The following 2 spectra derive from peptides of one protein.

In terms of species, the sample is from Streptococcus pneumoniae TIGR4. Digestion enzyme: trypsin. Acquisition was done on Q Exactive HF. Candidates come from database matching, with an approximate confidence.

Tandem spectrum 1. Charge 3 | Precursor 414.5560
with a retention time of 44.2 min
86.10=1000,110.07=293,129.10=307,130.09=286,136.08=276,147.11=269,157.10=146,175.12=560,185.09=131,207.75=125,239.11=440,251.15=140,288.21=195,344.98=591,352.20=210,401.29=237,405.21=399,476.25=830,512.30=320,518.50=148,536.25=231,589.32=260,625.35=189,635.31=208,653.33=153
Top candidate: THIDSVIATER
Confidence in the match: almost certain
Could also be: nothing close
Fragment matches: y1 +R = 175.12; y3 +TE = 405.21; y4 +A = 476.25; y5 +I = 589.32; b2 +TH = 239.11; b3 +I = 352.20; b6 +DSV = 653.33; b5-H2O = 536.25; b6-H2O = 635.31; internal-HI = 251.15; immonium L/I = 86.10; immonium H = 110.07

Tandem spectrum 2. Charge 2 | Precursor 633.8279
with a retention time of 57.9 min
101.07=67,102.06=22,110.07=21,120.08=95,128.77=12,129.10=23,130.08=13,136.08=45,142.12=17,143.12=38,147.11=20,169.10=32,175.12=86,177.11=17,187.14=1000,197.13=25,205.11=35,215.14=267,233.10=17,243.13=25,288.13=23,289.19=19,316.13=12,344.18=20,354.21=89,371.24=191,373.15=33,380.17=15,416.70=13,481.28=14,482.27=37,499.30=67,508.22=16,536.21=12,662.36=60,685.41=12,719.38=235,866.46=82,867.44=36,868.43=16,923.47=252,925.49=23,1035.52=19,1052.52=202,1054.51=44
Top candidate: TLEGFGYQPVR
Confidence in the match: almost certain
Could also be: nothing close
Fragment matches: y1 +R = 175.12; y3 +PV = 371.24; y4 +Q = 499.30; y5 +Y = 662.36; y6 +G = 719.38; y7 +F = 866.46; y8 +G = 923.47; y9 +E = 1052.52; b2 +TL = 215.14; b3 +E = 344.18; y3-NH3 = 354.21; y4-NH3 = 482.27; b2-H2O = 197.13; a2 = 187.14; internal-LE = 243.13; immonium Q = 101.07; immonium E = 102.06; immonium F = 120.08; immonium Y = 136.08

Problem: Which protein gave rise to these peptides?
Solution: Peptidase, M42 (Glutamyl aminopeptidase) family (SP_0627, A0A0H2UP05).

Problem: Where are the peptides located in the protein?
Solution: TLEGFGYQPVR (31-41), THIDSVIATER (323-333).

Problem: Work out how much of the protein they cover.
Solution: Covered residues: 22/345 (6%).